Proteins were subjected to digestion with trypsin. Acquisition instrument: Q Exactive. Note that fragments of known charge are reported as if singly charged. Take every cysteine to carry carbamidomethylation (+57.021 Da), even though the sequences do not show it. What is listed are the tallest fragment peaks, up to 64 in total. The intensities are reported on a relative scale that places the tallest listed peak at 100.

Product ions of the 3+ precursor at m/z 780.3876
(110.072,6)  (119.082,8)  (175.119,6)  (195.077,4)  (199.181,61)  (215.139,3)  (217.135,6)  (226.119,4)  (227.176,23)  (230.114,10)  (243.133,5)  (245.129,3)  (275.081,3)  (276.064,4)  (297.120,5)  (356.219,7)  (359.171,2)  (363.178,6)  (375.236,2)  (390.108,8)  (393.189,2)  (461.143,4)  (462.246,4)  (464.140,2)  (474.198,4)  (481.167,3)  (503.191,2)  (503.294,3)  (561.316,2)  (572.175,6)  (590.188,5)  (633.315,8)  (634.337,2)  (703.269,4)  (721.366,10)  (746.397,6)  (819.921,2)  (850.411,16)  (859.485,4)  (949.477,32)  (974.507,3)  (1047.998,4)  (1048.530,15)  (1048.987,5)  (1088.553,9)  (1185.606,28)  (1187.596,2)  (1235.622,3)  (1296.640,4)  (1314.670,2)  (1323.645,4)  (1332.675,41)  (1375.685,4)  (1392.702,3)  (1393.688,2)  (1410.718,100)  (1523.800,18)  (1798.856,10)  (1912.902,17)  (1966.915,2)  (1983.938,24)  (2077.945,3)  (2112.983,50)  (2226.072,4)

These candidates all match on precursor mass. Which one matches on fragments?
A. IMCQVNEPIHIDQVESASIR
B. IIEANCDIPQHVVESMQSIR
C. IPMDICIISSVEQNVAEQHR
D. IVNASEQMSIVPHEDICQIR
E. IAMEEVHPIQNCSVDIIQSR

B. For the b and y ions, the match counts are 5 for A, 18 for B, 3 for C, 2 for D and 3 for E.

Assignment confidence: very high, 99%
Peaks accounted for: [(175.119, "y1"), (375.236, "y3"), (503.294, "y4"), (634.337, "y5"), (721.366, "y6"), (850.411, "y7"), (949.477, "y8"), (1185.606, "y10"), (1410.718, "y12"), (1523.800, "y13"), (819.921, "y14 2+"), (1798.856, "y15"), (1912.902, "y16"), (1983.938, "y17"), (2112.983, "y18"), (2226.072, "y19"), (227.176, "b2"), (356.219, "b3"), (1296.640, "y11-NH3"), (1392.702, "y12-H2O"), (1393.688, "y12-NH3"), (1966.915, "y17-NH3"), (1047.998, "y18-H2O 2+"), (199.181, "a2"), (215.139, "internal IE-CO"), (226.119, "internal PQ"), (243.133, "internal IE"), (275.081, "internal NC"), (276.064, "internal CD"), (363.178, "internal PQH"), (390.108, "internal NCD"), (461.143, "internal ANCD"), (462.246, "internal PQHV"), (503.191, "internal NCDI"), (561.316, "internal PQHVV"), (110.072, "imm H")]